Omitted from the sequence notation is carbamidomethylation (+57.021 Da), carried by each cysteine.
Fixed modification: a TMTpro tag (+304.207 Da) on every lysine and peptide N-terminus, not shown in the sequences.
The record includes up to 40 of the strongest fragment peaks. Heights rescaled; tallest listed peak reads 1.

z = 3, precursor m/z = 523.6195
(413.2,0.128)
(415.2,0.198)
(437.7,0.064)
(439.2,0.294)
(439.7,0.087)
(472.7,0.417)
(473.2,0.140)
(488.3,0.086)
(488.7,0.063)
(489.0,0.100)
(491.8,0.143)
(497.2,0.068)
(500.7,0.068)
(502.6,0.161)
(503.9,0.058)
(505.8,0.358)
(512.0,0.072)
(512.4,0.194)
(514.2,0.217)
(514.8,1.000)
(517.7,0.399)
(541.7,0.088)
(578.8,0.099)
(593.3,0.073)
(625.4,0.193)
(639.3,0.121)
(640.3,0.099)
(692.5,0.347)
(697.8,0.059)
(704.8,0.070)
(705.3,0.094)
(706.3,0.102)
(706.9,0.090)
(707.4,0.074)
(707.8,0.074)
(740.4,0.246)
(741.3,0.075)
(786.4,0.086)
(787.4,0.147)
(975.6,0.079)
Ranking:
1. GSSGVHDLVTHR - firm, 99%
Calculated monoisotopic mass: 1567.8391 Da
Explained intensity: 37%
Bonds covered: 7 of 11
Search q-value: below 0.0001
Protein: Beta-lactamase-related domain-containing protein (KY5_5819, A0A291QH41)
Ions assigned:
b7²⁺	472.7
b5	692.5
y7²⁺	439.2
y6	740.4
b6²⁺	415.2
y4	512.4
y5	625.4
y3	413.2
y8²⁺	489.0
b9²⁺	578.8
y6 M+1	741.3
b4	593.3
b11²⁺	697.8

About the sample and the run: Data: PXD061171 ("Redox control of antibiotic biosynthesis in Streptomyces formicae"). Organism of origin: Streptomyces formicae. Sample conditions: material: whole-cell biomass; medium: SFM agar; time: 5 days growth. The proteins were cleaved with trypsin. The instrument in this experiment was Orbitrap Eclipse; ions were fragmented by CID. Fragments were measured at unit resolution, so match them within 0.5 m/z.